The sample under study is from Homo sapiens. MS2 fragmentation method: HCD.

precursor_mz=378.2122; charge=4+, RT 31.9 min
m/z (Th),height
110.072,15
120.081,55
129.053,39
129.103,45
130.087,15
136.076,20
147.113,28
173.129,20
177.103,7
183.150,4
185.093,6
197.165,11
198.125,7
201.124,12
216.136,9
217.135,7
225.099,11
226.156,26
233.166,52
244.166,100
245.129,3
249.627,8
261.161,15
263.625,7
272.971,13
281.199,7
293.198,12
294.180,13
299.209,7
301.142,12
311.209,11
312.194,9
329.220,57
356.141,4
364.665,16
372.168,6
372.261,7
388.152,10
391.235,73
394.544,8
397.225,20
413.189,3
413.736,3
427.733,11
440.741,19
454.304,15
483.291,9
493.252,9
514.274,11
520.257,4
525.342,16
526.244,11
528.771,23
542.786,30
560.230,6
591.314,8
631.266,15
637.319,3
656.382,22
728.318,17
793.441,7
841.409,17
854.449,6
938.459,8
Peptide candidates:
  KSLPGFSHMAPLPK (99%)
Elemental formula: C70H112N18O17S; Monoisotopic mass: 1508.8174 Da; Precursor mass error: +1.5 ppm; Intensity explained: 61%; Bond coverage: 11 of 13; Taxon: Homo sapiens
Fragment matches: y1 at 147.113 | y2 at 244.166 | y4 at 454.304 | y5 at 525.342 | y6 at 656.382 | y7 at 793.441 | y7²⁺ at 397.225 | y8²⁺ at 440.741 | y9²⁺ at 514.274 | y10²⁺ at 542.786 | y11²⁺ at 591.314 | y11³⁺ at 394.544 | b2 at 216.136 | b3 at 329.220 | b5 at 483.291 | b8 at 854.449 | b8²⁺ at 427.733 | b9²⁺ at 493.252 | b10²⁺ at 528.771 | y1-H2O at 129.103 | y1-NH3 at 130.087 | y2-H2O at 226.156 | b2-H2O at 198.125 | b3-H2O at 311.209 | b3-NH3 at 312.194 | b10-NH3²⁺ at 520.257 | int SL-CO at 173.129 | int SL at 201.124 | int SH at 225.099 | int SHM at 356.141 | int FSH at 372.168 | int PGFSH at 526.244 | H immonium at 110.072 | F immonium at 120.081